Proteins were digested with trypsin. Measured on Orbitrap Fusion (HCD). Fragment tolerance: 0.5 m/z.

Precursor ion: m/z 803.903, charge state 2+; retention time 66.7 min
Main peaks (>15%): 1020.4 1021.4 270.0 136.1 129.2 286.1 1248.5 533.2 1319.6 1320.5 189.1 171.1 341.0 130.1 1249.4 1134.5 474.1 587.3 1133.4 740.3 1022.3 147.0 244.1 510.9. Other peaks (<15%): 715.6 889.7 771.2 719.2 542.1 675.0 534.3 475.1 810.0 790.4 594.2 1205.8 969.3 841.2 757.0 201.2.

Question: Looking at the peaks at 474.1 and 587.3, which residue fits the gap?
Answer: The residue matching the gap of 113.2 is leucine or isoleucine (L/I), residue mass 113.1.

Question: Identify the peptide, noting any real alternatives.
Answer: STVADLPNEFTGVEK (0.99)

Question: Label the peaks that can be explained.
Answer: y(1) +K 147.0, y(5) 533.2, y(9) 1020.4, y(9)++ 510.9, y(10) +L 1133.4, y(11) +D 1248.5, y(12) +A 1319.6, b(2) +ST 189.1, b(5) +VAD 474.1, b(6) +L 587.3, y(1)-H2O 129.2, b(2)-H2O 171.1, b(3)-H2O 270.0, b(4)-H2O 341.0, y(9) iso1 1021.4, y(11) iso1 1249.4, y(12) iso1 1320.5

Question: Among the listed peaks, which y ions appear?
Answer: y1, y5, y9, y10, y11 and y12.